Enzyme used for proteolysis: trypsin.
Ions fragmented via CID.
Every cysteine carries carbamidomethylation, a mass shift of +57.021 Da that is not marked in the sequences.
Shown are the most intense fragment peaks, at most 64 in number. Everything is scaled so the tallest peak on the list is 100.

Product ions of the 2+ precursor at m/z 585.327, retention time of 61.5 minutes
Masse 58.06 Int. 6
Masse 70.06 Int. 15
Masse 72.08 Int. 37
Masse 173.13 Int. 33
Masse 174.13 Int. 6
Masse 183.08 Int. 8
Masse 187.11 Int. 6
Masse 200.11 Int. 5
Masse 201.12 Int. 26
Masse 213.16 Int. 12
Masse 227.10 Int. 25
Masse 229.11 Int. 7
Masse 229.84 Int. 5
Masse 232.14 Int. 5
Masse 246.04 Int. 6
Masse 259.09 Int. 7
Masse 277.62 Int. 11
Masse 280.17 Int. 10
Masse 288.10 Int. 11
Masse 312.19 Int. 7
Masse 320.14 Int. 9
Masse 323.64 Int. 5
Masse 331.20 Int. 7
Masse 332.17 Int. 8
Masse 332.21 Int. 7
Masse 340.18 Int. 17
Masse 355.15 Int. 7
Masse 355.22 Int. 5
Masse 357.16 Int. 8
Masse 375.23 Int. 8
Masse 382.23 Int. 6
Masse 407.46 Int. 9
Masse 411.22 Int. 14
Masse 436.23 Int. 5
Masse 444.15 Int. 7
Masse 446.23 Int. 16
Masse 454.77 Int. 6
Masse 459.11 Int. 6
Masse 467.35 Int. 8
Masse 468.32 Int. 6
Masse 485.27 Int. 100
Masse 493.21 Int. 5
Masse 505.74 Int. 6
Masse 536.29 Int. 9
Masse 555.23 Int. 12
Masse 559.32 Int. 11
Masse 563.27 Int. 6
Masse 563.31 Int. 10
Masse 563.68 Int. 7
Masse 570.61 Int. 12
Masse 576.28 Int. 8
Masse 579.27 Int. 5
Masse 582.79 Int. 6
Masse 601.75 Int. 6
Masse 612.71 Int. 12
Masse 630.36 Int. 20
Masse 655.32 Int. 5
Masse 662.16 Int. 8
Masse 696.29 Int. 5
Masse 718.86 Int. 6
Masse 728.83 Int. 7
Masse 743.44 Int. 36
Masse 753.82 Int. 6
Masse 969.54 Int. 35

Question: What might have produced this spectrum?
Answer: VTPELALDVGR
Certainty: 90%
Could also be: none close

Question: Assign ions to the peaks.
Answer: {"70.06": "immonium P", "72.08": "immonium V", "173.13": "a2", "201.12": "b2", "232.14": "y2", "280.17": "y5++", "331.20": "y3", "411.22": "int. PELA", "446.23": "y4", "485.27": "y9++", "559.32": "y5", "630.36": "y6", "743.44": "y7", "969.54": "y9"}

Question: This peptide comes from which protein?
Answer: Phosphomannomutase (pmm3, I3R4M6), residues 17 to 27.

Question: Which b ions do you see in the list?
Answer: b2.

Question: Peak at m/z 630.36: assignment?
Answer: Identity of m/z 630.36: y6 - the last 6 residues (ALDVGR), charge 1+.

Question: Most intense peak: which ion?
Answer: Ion y9++ is the peak at m/z 485.27: the last 9 residues (PELALDVGR), charge 2+.